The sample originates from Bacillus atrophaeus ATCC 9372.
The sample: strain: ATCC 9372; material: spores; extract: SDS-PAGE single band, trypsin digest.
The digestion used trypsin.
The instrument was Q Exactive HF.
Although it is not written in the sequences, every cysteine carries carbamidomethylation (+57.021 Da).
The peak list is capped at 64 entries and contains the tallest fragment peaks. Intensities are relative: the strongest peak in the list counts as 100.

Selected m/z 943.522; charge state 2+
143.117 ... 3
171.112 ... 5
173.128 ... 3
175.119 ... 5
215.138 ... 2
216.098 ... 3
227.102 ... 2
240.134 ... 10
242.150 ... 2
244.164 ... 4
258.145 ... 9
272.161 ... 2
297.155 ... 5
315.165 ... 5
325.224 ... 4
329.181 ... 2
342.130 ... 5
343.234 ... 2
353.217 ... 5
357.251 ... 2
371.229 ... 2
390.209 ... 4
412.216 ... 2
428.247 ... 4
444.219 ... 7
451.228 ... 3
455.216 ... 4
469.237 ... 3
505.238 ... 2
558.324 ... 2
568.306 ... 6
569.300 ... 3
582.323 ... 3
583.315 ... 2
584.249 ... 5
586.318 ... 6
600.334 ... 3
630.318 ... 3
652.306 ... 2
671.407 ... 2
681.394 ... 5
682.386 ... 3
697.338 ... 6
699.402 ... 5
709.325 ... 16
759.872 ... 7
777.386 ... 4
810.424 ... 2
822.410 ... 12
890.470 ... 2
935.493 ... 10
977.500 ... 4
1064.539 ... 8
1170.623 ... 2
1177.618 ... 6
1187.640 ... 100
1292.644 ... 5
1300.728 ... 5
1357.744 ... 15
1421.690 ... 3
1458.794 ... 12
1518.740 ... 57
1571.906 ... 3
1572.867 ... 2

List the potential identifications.
VSQLTGIPLSIFSVGPDR
Est. probability: 99%
Other candidates: none found

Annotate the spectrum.
y11	1187.640
y13	1357.744
y14	1458.794
y4	444.219
b6	586.318
b6-H2O	568.306
y1	175.119
b7	699.402
b3	315.165
b3-H2O	297.155
b7-H2O	681.394
int. GI	171.112
y12	1300.728
y7	777.386
y9	977.500
b4	428.247
int. GI-CO	143.117
int. SQ	216.098
y6	630.318
int. SQL	329.181
int. LT	215.138
a7	671.407
a6	558.324
int. LTG	272.161
y11-NH3	1170.623
y8	890.470
int. QL	242.150

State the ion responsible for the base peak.
You are looking at y11 at m/z 1187.640, which corresponds to the last 11 residues (PLSIFSVGPDR), charge 1+.

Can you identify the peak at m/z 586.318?
Identity of m/z 586.318: b6 - the first 6 residues (VSQLTG), charge 1+.

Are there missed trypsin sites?
It has none.